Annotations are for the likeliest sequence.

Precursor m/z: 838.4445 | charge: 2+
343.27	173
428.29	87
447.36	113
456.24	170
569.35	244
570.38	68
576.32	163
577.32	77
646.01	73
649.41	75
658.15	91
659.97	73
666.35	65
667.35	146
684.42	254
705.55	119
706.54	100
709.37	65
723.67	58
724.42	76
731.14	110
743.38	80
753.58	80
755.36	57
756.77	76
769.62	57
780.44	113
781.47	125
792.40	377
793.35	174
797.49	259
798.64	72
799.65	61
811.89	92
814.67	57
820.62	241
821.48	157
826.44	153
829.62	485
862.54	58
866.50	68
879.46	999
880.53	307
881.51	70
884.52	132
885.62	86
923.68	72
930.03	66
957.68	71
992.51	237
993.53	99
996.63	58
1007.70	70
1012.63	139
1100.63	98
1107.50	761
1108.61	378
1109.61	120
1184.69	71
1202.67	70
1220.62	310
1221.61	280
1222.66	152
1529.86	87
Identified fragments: 576.32 (y5); 705.55 (y6); 792.40 (y7); 879.46 (y8); 992.51 (y9); 1107.50 (y10); 1220.62 (y11); 456.24 (b4); 569.35 (b5); 684.42 (b6); 797.49 (b7); 884.52 (b8); 1100.63 (b10); 1529.86 (b14); 862.54 (y8-NH3); 1202.67 (y11-H2O); 666.35 (b6-H2O); 667.35 (b6-NH3); 780.44 (b7-NH3); 866.50 (b8-H2O); 1184.69 (b11-NH3); 428.29 (a4); 343.27 (b3 or y3-H2O); 829.62 (p-H2O^2+); 570.38 (b5 M+1); 577.32 (y5 M+1); 793.35 (y7 M+1); 798.64 (b7 M+1); 880.53 (y8 M+1); 885.62 (b8 M+1); 993.53 (y9 M+1); 1108.61 (y10 M+1); 1221.61 (y11 M+1)
Proposed sequence: LNDLLDLSSETNTLK - toss-up; else LNDLLDISSETNTLK - toss-up

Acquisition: The study's record names Bathymodiolus thermophilus and Bathymodiolus azoricus. Sample conditions: material: gill tissue. Proteins were cut into peptides with trypsin. Expect fragment mass errors of up to 0.5 m/z.